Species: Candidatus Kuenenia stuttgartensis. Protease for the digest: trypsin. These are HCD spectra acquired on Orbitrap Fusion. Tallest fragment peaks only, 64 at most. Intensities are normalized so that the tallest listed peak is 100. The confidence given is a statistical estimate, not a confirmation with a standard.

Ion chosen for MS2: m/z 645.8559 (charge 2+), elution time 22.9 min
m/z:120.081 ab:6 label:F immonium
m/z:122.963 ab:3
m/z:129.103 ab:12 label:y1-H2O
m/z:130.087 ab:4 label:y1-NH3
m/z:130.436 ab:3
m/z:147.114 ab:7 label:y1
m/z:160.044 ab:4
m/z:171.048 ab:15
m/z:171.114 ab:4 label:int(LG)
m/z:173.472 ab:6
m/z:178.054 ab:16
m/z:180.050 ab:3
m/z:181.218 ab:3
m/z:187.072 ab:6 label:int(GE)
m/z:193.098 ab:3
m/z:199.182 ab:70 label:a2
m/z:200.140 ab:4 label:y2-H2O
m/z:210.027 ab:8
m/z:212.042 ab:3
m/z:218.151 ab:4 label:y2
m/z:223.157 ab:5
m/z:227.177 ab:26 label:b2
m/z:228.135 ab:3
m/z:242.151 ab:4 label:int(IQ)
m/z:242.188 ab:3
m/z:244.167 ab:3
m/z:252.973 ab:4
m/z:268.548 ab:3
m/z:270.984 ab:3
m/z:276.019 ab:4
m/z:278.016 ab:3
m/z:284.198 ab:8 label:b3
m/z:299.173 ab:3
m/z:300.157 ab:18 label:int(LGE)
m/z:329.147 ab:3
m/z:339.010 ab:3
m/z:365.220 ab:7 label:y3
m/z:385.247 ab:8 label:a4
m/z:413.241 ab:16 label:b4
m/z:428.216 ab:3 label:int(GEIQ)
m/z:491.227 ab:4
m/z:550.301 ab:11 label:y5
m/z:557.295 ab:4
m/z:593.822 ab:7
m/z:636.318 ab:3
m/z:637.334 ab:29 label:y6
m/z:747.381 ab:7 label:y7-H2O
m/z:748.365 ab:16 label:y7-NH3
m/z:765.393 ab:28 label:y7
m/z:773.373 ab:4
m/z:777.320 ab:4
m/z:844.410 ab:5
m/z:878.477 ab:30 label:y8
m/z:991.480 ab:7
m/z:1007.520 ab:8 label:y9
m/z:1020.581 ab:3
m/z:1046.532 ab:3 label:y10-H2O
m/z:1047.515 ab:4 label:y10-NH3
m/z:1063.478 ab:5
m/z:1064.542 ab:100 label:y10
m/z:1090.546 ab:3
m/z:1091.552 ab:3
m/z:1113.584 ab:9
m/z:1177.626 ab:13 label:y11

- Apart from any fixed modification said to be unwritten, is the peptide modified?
  No, none to report.

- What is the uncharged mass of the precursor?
  Computed: 1289.697 Da. Method: (m/z − 1.00728) × 2.

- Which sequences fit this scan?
  ILGEIQSGQFAK (99%)